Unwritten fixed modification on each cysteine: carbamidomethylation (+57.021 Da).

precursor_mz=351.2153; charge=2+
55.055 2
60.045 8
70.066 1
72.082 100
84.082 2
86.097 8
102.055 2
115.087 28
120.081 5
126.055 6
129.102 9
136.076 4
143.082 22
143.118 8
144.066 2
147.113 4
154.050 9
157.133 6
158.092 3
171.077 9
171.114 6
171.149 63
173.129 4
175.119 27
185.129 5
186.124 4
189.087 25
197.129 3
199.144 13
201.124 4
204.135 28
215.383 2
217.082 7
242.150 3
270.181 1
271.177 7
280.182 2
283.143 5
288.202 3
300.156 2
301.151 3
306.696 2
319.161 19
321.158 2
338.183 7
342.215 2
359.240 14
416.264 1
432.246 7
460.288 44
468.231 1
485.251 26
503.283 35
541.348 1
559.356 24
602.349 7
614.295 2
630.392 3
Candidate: VVALDGK
Confidence: fairly confident, 90%
Molecular formula: C31H56N8O10
Mass error: +5.8 ppm
Intensity explained: 50%
From protein: Succinate--CoA ligase [ADP-forming] subunit beta (sucC, Q0RRK0)
Observed mass: 700.416 Da
Order taken from the database: none
Ions assigned:
immonium V: 72.082
immonium K-17: 84.082
immonium L/I: 86.097
y1-18: 129.102
internal VA-28: 143.118
y1: 147.113
internal AL-28: 157.133
internal VA: 171.114
a2: 171.149
internal AL: 185.129
y2-18: 186.124
b2: 199.144
y2: 204.135
b3: 270.181
internal ALD: 300.156
y3-18: 301.151
y3: 319.161
y4: 432.246
y5: 503.283
y6: 602.349
Likely also present: AAVTALR (2+), giving b2 143.082, y1 175.119, b3 242.150, y2 288.202, y3 359.240, y4 460.288, y5 559.356, y6 630.392

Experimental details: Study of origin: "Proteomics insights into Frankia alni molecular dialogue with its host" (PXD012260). The sample material stems from Frankia alni ACN14a. Recorded for this sample: strain: ACN14a. Digest: trypsin. Analysis was carried out on Q Exactive.